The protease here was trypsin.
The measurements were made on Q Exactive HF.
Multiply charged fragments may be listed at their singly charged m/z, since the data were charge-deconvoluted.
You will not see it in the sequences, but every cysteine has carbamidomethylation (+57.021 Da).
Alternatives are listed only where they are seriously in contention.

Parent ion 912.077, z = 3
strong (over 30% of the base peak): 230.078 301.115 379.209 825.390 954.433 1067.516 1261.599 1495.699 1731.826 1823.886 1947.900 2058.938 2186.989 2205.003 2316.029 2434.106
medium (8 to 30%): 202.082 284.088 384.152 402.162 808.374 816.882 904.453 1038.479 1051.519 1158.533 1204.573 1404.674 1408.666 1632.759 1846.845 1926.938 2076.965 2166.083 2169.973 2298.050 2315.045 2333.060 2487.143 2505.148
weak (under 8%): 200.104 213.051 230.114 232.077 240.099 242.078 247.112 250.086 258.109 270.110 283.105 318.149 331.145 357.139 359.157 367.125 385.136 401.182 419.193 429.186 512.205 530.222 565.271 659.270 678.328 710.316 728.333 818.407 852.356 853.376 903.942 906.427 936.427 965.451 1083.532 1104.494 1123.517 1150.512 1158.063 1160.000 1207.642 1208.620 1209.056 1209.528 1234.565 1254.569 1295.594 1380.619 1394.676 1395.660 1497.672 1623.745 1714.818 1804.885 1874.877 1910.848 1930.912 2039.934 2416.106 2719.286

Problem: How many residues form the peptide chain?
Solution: 24 amino acid residues.

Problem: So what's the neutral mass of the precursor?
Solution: From (m/z − 1.00728) × 3 we get 2733.209 Da.

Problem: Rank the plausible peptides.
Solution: NDATQEQTDVHSFGHLEPYADGFR (very strong)

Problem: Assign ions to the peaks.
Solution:
m/z 825.390: y7
m/z 379.209: y3
m/z 2205.003: y19
m/z 2434.106: y21
m/z 230.078: b2
m/z 2058.938: y18-NH3
m/z 301.115: b3
m/z 1947.900: y17
m/z 1731.826: y15
m/z 1495.699: y13
m/z 954.433: y8
m/z 2186.989: y19-H2O
m/z 2316.029: y20-NH3
m/z 1261.599: y11
m/z 1067.516: y9
m/z 2333.060: y20
m/z 816.882: y14(2+)
m/z 1846.845: y16
m/z 1204.573: y10
m/z 1408.666: y12
m/z 1632.759: y14
m/z 402.162: b4
m/z 2505.148: y22
m/z 384.152: b4-H2O
m/z 2315.045: y20-H2O
m/z 2487.143: y22-H2O
m/z 284.088: b3-NH3
m/z 1038.479: y18(2+)
m/z 202.082: a2
m/z 512.205: b5-H2O
m/z 565.271: y5
m/z 230.114: int TQ
m/z 2416.106: y21-H2O
m/z 936.427: y8-H2O
m/z 965.451: y17-H2O(2+)
m/z 659.270: b6
m/z 728.333: y6
m/z 385.136: b4-NH3
m/z 213.051: b2-NH3
m/z 258.109: int QE
m/z 283.105: b3-H2O
m/z 359.157: int TQE
m/z 530.222: b5
m/z 429.186: int HSFG
m/z 240.099: int QE-H2O

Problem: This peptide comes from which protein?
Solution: Catalase-peroxidase (katG, A0A8S8ZXI8), residues 536 to 559.

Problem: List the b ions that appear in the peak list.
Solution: b2, b3, b4, b5 and b6.